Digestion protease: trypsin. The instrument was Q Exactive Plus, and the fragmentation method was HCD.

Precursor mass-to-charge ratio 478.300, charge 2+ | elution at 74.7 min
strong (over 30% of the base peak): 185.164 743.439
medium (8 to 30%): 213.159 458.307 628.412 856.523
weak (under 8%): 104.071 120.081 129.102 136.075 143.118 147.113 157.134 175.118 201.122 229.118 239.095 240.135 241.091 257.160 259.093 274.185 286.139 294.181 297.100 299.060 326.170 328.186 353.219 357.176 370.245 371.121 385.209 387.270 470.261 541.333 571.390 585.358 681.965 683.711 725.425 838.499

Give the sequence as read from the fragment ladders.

Precursor m/z 478.300, charge 2+, neutral mass 954.585 Da.

With water plus a proton (19.018) as the starting point, the y ladder from the C-terminus reads:
y1 175.118: +156.100 = R
y2 274.185: +99.067 = V
y3 387.270: +113.085 = L/I
y4 458.307: +71.037 = A
y5 571.390: +113.083 = L/I
y6 628.412: +57.022 = G
y7 743.439: +115.027 = D
y8 856.523: +113.084 = L/I
Beyond the last y ion, up to the whole peptide (MH+): 99.07 = V

b ladder, starting at 1.007 for a proton, read from the N-terminus:
b2 213.159: +212.152 = tentatively L/I + V, order unknown
b3 328.186: +115.027 = D
b4 385.209: +57.023 = G

The matched peptide is VIDGLALVR, calculated mass 954.586 Da. The ladders do not distinguish L from I.

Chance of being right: 0.99
Fragment matches:
175.118,y(1)
274.185,y(2)
387.270,y(3)
458.307,y(4)
571.390,y(5)
628.412,y(6)
743.439,y(7)
856.523,y(8)
213.159,b(2)
328.186,b(3)
385.209,b(4)
257.160,y(2)-NH3
370.245,y(3)-NH3
725.425,y(7)-H2O
185.164,a(2)
201.122,internal ID-CO
229.118,internal ID
286.139,internal IDG
357.176,internal DGLA